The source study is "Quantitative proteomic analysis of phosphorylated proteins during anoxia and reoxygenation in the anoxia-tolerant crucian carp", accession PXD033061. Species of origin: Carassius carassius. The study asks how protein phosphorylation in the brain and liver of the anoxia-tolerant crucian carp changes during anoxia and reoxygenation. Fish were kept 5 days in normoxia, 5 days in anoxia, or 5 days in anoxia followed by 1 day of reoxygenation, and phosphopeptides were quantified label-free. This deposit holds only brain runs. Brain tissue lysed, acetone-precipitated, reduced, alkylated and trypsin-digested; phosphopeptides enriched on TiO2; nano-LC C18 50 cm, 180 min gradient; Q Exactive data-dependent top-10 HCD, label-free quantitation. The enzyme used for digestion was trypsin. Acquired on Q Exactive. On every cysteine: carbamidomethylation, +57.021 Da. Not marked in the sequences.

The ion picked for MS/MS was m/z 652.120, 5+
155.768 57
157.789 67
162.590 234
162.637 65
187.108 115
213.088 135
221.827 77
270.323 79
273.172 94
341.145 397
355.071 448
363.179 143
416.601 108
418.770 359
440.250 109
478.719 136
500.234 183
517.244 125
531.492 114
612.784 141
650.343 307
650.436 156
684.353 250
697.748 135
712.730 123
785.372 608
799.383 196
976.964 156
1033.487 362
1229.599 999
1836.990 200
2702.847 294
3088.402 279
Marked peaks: y3 +GMR (363.179) | y4 +H (500.234) | y6 +AI (684.353) | y7 +D (799.383) | y9 +SF (1033.487) | y9++ (517.244) | y11 +PV (1229.599) | y14++ +PDQ (785.372) | y18-NH3++ (976.964) | internal VS (187.108) | internal PD (213.088) | internal PDQ (341.145)
Best candidate: IPHLQYEVGSYDVSVPDQPVSFDAIHGMR
Confidence in the match: very likely
Mods: none
Chemical formula: C146H218N38O45S
Monoisotopic mass: 3255.5659 Da
Intensity explained: 51%
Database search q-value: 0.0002
Protein: Microtubule-associated protein 1B-like isoform X1 (LOC113066880, A0A6P6ME03)
Neutral mass: 3255.564 Da